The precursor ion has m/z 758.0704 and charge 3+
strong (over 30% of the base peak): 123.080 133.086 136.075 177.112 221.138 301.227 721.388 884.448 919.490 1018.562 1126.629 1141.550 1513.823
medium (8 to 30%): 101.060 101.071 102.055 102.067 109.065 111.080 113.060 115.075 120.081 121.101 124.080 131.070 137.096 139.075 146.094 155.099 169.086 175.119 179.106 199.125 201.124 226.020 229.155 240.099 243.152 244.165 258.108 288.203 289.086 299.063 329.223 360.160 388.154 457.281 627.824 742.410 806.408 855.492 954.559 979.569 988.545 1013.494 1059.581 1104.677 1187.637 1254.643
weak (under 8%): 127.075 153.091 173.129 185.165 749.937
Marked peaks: y1 +R 175.12, y2 +L 288.20, y6 806.41, y7 +L 919.49, y8 +V 1018.56, b6 721.39, b7 +Y 884.45, b8 +E 1013.49, b9 +Q 1141.55, b10 +I 1254.64, b10^2 627.82, y6-CH4SO 742.41, y7-CH4SO 855.49, y8-CH4SO 954.56, imm Q 101.07, imm E 102.06, imm Y 136.08
Suggested sequence: HILEDLYEQIVLEM(+15.99)IELR
Confidence in the match: 99%
Mods: oxidation on M14
Chemical formula: C102H166N24O32S
Precursor error: +3.2 ppm
Explained intensity: 32%
Bonds covered: 9 of 17
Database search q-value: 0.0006

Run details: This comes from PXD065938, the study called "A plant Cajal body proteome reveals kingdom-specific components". organism=Nicotiana benthamiana. Recorded for this sample: material: leaf nuclear fractions and isolated Cajal bodies; extract: fluorescence-activated sorted nuclei and particles, crosslink reversed; method: label-free, Orbitrap Exploris 480, top20 HCD; pooled peak list. Cleaved with trypsin. Fragment m/z values are singly charged equivalents where a charge could be assigned, and as recorded otherwise.